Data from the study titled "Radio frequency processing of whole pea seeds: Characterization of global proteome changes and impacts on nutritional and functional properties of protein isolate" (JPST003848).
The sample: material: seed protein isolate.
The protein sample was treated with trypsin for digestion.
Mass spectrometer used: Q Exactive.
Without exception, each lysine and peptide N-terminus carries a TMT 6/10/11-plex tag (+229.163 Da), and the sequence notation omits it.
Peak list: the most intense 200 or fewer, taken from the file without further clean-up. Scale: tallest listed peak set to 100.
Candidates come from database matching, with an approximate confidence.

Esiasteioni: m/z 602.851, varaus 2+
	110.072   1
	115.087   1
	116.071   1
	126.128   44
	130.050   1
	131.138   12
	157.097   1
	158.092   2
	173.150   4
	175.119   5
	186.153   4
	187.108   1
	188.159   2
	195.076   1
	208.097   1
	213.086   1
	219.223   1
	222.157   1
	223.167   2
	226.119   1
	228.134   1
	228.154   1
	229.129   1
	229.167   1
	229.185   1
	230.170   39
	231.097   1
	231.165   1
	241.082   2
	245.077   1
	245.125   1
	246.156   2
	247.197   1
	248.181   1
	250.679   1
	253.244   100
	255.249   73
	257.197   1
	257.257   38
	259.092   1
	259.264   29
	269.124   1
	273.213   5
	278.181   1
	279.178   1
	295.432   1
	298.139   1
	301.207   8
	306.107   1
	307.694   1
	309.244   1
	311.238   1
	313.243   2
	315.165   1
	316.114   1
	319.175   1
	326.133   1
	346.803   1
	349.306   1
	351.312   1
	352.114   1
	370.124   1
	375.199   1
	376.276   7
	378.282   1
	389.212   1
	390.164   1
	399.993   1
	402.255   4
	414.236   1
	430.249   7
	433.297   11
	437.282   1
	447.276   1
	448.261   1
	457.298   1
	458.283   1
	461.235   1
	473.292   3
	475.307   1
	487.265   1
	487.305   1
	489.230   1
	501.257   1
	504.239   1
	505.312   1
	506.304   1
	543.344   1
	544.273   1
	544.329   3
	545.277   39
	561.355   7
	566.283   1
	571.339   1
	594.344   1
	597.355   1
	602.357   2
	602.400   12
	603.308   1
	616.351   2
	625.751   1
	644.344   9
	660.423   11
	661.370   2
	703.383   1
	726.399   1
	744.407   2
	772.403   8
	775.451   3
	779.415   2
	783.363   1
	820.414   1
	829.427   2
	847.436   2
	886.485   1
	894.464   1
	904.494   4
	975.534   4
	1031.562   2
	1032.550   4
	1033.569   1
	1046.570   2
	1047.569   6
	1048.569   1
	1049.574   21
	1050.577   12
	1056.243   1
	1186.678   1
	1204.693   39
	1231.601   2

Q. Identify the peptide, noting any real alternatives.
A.
1. AEDVQGK (99%)

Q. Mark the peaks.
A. 376.276 y1, 433.297 y2, 561.355 y3, 660.423 y4, 775.451 y5, 904.494 y6, 301.207 b1, 430.249 b2, 545.277 b3, 644.344 b4, 772.403 b5, 829.427 b6, 543.344 y3-18, 544.329 y3-17, 886.485 y6-18, 273.213 a1, 402.255 a2, 616.351 a4, 744.407 a5, 1204.693 p, 230.170 tag ion, 126.128 reporter ion, 131.138 reporter ion

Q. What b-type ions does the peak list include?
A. b1, b2, b3, b4, b5 and b6.

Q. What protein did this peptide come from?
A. Small ribosomal subunit protein eS1 (KIW84_046421, A0A9D5AY71, Pisum sativum), residues 125 to 131; number of other genes with the same peptide: 1.

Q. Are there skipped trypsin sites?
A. It has none.

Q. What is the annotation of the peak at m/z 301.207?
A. What appears at m/z 301.207 is b1, namely the first residue (A), charge 1+.